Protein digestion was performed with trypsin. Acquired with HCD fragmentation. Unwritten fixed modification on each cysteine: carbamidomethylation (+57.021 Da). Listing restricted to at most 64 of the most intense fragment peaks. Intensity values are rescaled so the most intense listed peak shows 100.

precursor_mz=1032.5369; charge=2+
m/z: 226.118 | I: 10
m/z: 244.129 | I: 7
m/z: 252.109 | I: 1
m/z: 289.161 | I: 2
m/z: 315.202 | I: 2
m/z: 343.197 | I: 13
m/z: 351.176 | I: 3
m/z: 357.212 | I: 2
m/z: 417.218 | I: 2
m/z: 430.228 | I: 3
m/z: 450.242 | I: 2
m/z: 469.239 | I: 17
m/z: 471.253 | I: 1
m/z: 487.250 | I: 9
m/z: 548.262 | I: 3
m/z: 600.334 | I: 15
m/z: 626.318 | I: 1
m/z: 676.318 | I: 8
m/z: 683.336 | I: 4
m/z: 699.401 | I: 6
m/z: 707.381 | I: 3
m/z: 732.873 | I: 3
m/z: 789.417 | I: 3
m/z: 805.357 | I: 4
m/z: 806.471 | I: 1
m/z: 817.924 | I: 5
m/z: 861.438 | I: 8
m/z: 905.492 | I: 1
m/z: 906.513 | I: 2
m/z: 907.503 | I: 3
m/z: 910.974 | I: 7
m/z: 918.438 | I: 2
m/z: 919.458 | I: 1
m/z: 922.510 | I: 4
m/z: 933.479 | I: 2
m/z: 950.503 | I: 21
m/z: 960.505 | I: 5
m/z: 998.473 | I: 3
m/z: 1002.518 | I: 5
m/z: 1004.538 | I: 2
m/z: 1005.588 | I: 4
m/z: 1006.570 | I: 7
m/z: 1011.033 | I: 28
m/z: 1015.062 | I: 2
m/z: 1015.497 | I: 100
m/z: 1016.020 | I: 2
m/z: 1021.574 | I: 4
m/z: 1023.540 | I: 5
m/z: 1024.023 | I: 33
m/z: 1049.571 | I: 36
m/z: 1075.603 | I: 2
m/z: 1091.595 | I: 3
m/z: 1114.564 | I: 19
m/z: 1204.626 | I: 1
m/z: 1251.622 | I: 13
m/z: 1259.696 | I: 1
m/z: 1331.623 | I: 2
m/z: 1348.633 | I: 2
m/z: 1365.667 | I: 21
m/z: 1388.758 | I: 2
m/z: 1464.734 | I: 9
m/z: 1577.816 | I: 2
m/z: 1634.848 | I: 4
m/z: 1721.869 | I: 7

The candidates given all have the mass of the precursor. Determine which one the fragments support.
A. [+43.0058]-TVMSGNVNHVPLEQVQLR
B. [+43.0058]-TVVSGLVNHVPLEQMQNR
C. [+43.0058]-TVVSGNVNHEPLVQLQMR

[+43.0058]-TVVSGLVNHVPLEQMQNR, candidate B. b and y ions that find a matching peak: 3 for A, 32 for B and 12 for C.

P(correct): 99%
Peak assignments: y8+ 1015.497, b10+ 1049.571, p-NH3++ 1024.023, b9+ 950.503, y11+ 1365.667, y9+ 1114.564, b5-H2O+ 469.239, b6+ 600.334, b3+ 343.197, y10+ 1251.622, b2-H2O+ 226.118, b5+ 487.250, y12+ 1464.734, y5+ 676.318, y15++ 861.438, b2+ 244.129, y15+ 1721.869, y16++ 910.974, b7+ 699.401, y17++ 960.505, y14++ 817.924, a9+ 922.510, y14+ 1634.848, a10+ 1021.574, y11++ 683.336, y6+ 805.357, b4+ 430.228, VNH internal 351.176, y12++ 732.873, y4+ 548.262, y13++ 789.417, y8-NH3+ 998.473, b13+ 1388.758, y3+ 417.218, b9-NH3+ 933.479, y11-NH3+ 1348.633, y2+ 289.161, a3+ 315.202, VSGL internal 357.212, y13+ 1577.816, y7+ 918.438, VNHV internal 450.242, b12+ 1259.696, y10++ 626.318, NH internal 252.109